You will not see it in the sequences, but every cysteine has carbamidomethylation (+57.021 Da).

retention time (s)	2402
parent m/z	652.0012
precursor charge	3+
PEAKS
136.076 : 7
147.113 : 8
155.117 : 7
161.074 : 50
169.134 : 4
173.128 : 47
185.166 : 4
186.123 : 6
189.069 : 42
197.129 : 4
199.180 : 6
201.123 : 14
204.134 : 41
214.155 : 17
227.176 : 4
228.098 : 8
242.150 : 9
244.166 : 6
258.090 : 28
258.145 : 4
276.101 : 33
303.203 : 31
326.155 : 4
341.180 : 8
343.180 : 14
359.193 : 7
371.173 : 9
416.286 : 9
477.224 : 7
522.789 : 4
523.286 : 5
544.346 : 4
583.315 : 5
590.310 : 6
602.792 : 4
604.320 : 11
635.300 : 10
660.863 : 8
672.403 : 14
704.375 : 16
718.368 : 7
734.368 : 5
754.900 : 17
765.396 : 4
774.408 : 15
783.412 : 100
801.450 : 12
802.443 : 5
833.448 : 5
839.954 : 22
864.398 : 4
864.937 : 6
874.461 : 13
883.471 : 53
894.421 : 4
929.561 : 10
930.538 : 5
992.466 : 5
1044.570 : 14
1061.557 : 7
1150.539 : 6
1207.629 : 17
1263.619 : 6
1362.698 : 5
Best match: GMSIGTSLYDKEGAQIVGK
Posterior probability: 0.99
Formula: C84H140N22O29S
Share of listed intensity explained: 79%
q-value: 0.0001
Source protein: Phosphoglycerate kinase (PSYICH_LOCUS11783, A0A9P0D9P9)
Residues: 277-295
Neutral mass: 1952.982 Da
Fragment ions: 136.08 -> imm(Y); 147.11 -> y1+; 161.07 -> a2+; 173.13 -> internal SI-CO; 186.12 -> y2-H2O+; 189.07 -> b2+; 201.12 -> internal SI; 204.13 -> y2+; 214.16 -> internal QI-CO; 242.15 -> internal QI; 258.09 -> b3-H2O+; 258.15 -> internal KE; 276.10 -> b3+; 303.20 -> y3+; 359.19 -> internal SIGT; 371.17 -> b4-H2O+; 416.29 -> y4+; 522.79 -> y10++; 523.29 -> y10++ M+1; 544.35 -> y5+; 604.32 -> y11++; 660.86 -> y12++; 672.40 -> y7+; 704.38 -> y13++; 754.90 -> y14++; 774.41 -> y15-H2O++; 783.41 -> y15++; 801.45 -> y8+; 839.95 -> y16++; 874.46 -> y17-H2O++; 883.47 -> y17++; 1044.57 -> y10+; 1207.63 -> y11+

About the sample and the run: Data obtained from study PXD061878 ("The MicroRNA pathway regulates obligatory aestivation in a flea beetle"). The sample derives from Psylliodes chrysocephalus. Sample details: material: whole body, adult females (pool of 4). The protease here was trypsin. Which instrument and fragmentation? Q Exactive and HCD.